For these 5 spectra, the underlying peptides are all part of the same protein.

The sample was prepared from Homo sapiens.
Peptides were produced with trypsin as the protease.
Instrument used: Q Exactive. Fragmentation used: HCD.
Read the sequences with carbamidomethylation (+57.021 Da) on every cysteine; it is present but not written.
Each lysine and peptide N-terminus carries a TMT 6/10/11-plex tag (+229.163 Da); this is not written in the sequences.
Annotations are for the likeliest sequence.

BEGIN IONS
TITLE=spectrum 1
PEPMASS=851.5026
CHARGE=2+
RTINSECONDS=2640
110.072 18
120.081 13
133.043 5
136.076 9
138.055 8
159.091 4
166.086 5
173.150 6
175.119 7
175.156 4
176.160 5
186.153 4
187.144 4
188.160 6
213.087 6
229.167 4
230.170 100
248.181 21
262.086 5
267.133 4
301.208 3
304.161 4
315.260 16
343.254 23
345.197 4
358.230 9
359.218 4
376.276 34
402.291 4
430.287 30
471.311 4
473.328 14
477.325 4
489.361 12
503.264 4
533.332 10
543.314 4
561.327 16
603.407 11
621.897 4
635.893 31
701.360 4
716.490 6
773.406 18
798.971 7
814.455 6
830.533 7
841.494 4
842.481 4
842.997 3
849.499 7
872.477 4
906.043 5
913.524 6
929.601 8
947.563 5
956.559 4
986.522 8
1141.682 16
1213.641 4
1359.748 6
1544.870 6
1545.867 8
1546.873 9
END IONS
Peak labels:
- 376.276: y1 +K
- 489.361: y2 +L
- 603.407: y3 +N
- 716.490: y4 +L
- 830.533: y5 +N
- 929.601: y6 +V
- 1141.682: y8 +PD
- 1359.748: y10 +SM
- 343.254: b1 +I
- 430.287: b2 +S
- 561.327: b3 +M
- 773.406: b5 +PD
- 872.477: b6 +V
- 986.522: b7 +N
- 1213.641: b9 +LN
- 543.314: b3-H2O
- 315.260: a1
- 402.291: a2
- 533.332: a3
- 842.997: p-NH3^2+
- 230.170: cleaved tag
Top hit: ISMPDVNLNLK (99%)

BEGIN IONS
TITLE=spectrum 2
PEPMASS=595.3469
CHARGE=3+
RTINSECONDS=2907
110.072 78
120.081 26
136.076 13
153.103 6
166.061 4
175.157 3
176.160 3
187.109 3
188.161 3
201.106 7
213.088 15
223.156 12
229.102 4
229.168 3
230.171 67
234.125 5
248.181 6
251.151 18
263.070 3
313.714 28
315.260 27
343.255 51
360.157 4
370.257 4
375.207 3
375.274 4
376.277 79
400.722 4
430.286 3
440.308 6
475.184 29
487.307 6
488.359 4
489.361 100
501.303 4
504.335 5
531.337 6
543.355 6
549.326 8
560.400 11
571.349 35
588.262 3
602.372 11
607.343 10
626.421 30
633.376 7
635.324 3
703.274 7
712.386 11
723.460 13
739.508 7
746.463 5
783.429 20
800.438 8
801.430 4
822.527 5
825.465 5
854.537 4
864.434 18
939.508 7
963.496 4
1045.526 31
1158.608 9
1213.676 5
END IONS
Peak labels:
- 376.277: y1 +K
- 489.361: y2 +L
- 626.421: y3 +H
- 313.714: y3^2+
- 739.508: y4 +L
- 370.257: y4^2+
- 854.537: y5 +D
- 501.303: y6^2+ +F
- 1213.676: y8 +PD
- 607.343: y8^2+
- 343.255: b1 +I
- 440.308: b2 +P
- 571.349: b3 +M
- 783.429: b5 +PD
- 1045.526: b7 +FD
- 1158.608: b8 +L
- 712.386: y10-H2O^2+
- 315.260: a1
- 543.355: a3
- 201.106: internal-PM-CO
- 213.088: internal-PD
- 223.156: internal-LH-CO
- 229.102: internal-PM
- 251.151: internal-LH
- 360.157: internal-PDF
- 475.184: internal-PDFD
- 703.274: internal-PMPDFD
- 110.072: immonium H
- 120.081: immonium F
- 230.171: cleaved tag
Top hit: IPMPDFDLHLK (99%)

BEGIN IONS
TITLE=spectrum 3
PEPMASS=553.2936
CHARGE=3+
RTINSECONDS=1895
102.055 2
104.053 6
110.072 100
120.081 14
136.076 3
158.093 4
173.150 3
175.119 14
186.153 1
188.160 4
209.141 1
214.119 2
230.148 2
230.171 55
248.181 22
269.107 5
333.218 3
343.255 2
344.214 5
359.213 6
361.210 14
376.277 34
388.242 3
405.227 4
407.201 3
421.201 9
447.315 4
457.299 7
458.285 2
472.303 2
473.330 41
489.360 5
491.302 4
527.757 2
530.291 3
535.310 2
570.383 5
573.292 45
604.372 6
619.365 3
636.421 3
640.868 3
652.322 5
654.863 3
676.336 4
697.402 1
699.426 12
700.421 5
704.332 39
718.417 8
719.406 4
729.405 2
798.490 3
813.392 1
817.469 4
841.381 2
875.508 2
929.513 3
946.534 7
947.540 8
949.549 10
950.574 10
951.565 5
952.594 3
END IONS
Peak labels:
- 376.277: y1 +K
- 473.330: y2 +P
- 604.372: y3 +M
- 718.417: y4 +N
- 361.210: b1 +M
- 573.292: b3 +PD
- 704.332: b4 +M
- 841.381: b5 +H
- 421.201: b5^2+
- 527.757: b7^2+ +VN
- 333.218: a1
- 676.336: a4
- 813.392: a5
- 214.119: internal-VN
- 269.107: internal-MH
- 104.053: immonium M
- 110.072: immonium H
- 230.171: cleaved tag
Top hit: MPDMHVNMPK (99%)
Probably mixed in: NLIEVMR, 2+, precursor 552.33. Ions: y1 175.119, y3 405.227, b2 457.299, b3 570.383, b4 699.426, b5 798.490

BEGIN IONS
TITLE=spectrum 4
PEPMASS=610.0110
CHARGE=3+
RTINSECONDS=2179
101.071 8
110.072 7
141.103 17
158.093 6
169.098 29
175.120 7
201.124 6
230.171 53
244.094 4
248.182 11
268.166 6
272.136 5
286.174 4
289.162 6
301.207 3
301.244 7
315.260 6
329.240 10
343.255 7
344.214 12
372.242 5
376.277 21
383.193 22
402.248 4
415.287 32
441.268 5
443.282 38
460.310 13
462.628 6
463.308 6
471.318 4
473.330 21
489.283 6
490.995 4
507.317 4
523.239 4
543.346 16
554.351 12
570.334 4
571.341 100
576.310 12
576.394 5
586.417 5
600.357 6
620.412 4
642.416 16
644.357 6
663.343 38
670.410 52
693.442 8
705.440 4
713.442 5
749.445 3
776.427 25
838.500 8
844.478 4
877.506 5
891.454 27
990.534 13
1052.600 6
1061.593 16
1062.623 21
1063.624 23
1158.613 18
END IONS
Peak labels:
- 175.120: y1 +R
- 289.162: y3 +GG
- 402.248: y4 +L
- 489.283: y5 +S
- 576.310: y6 +S
- 663.343: y7 +S
- 776.427: y8 +I
- 891.454: y9 +D
- 1158.613: y12 +PAV
- 344.214: b2 +GG
- 443.282: b3 +V
- 571.341: b4 +Q
- 670.410: b5 +V
- 838.500: b7 +PA
- 1052.600: b9 +VD
- 158.093: y1-NH3
- 272.136: y3-NH3
- 749.445: b6-H2O
- 415.287: a3
- 543.346: a4
- 642.416: a5
- 141.103: internal-PA-CO
- 169.098: internal-PA
- 201.124: internal-IS
- 268.166: internal-VPA
- 383.193: internal-PAVD
- 101.071: immonium Q
- 230.171: cleaved tag
Top hit: GGVQVPAVDISSSLGGR (99%)

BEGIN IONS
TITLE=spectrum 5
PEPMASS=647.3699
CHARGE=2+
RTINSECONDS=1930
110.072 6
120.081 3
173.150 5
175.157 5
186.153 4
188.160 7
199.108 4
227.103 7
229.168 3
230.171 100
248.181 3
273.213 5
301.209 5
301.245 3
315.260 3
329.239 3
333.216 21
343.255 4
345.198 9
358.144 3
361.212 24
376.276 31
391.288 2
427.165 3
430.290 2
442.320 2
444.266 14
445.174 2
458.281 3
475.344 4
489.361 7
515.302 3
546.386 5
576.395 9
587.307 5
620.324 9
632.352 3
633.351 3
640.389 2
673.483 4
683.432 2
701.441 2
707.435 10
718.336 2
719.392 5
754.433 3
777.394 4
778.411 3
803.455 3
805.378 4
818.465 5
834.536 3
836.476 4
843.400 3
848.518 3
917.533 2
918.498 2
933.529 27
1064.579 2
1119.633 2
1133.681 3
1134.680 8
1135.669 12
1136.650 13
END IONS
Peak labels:
- 376.276: y1 +K
- 489.361: y2 +I
- 576.395: y3 +S
- 707.435: y4 +M
- 836.476: y5 +E
- 933.529: y6 +P
- 361.212: b1 +M
- 587.307: b3 +PE
- 805.378: b5 +MS
- 818.465: y5-H2O
- 333.216: a1
- 358.144: internal-PEM
- 445.174: internal-PEMS
- 230.171: cleaved tag
Top hit: MPEMSIK (99%)

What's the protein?
Neuroblast differentiation-associated protein AHNAK (AHNAK, Q09666).